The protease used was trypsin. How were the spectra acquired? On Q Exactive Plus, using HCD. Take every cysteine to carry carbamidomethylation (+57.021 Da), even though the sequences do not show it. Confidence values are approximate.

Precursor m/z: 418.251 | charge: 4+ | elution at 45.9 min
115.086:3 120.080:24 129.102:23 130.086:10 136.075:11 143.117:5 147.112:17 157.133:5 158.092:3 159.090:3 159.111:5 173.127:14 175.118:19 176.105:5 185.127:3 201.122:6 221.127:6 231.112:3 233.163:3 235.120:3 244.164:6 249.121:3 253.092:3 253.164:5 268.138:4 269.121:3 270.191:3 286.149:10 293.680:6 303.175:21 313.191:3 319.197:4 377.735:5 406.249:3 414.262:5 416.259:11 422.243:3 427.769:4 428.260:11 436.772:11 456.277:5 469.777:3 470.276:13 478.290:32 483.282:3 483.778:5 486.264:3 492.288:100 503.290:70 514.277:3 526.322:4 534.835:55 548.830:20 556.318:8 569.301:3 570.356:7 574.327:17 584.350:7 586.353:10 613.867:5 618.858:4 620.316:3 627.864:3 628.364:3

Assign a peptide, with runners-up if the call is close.
- LRVQTRTQIASLQR, probability 99%

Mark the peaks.
175.118 [y_1], 303.175 [y_2], 416.259 [y_3], 503.290 [y_4], 574.327 [y_5], 270.191 [b_2], 377.735 [b_6 2+], 428.260 [b_7 2+], 492.288 [b_8 2+], 548.830 [b_9 2+], 584.350 [b_10 2+], 627.864 [b_11 2+], 158.092 [y_1-NH3], 286.149 [y_2-NH3], 486.264 [y_4-NH3], 556.318 [y_5-H2O], 253.164 [b_2-NH3], 483.282 [b_8-H2O 2+], 483.778 [b_8-NH3 2+], 618.858 [b_11-H2O 2+], 157.133 [internal IA-CO], 173.127 [internal SL-CO], 185.127 [internal IA], 201.122 [internal SL], 628.364 [b_11 2+ 13C]

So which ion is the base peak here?
That peak, m/z 492.288, is b_8 2+: the first 8 residues (LRVQTRTQ), charge 2+.

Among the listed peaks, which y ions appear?
y1, y2, y3, y4 and y5.

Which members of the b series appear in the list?
b2, b6, b7, b8, b9, b10 and b11.